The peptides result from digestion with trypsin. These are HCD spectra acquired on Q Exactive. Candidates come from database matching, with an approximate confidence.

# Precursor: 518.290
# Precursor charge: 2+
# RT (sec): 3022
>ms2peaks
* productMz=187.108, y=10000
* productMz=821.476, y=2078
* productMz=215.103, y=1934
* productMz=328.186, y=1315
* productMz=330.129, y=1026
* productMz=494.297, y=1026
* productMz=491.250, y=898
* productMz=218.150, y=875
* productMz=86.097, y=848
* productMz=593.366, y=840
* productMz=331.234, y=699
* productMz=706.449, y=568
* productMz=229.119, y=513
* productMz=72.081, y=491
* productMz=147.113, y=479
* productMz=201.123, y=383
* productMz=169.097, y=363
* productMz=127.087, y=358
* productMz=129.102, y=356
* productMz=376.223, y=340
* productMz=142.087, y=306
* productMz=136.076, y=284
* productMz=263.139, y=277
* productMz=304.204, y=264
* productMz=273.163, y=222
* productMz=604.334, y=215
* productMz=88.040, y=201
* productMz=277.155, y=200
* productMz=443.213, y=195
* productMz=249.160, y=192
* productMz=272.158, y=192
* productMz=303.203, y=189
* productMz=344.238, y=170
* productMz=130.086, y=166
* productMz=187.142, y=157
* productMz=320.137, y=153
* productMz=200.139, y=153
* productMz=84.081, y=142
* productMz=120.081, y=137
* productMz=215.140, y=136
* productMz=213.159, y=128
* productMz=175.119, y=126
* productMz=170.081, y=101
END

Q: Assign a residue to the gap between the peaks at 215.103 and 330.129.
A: The two peaks differ by 115.026; this matches aspartate (D), residue mass 115.027.

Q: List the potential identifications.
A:
1. DVDLVYIAK - high, 99%

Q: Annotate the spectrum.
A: 72.081: Imm-V, 84.081: Imm-K-NH3, 86.097: Imm-L/I, 88.040: a1, 129.102: y1-H2O, 130.086: y1-NH3, 136.076: Imm-Y, 147.113: y1, 187.108: a2, 200.139: y2-H2O, 201.123: y2-NH3, 213.159: internal-LV, 215.103: b2, 218.150: y2, 229.119: internal-DL, 249.160: internal-YI-CO, 263.139: internal-VY, 277.155: internal-YI, 328.186: internal-VDL, 330.129: b3, 331.234: y3, 376.223: internal-LVY, 443.213: b4, 491.250: internal-DLVY, 494.297: y4, 593.366: y5, 706.449: y6, 821.476: y7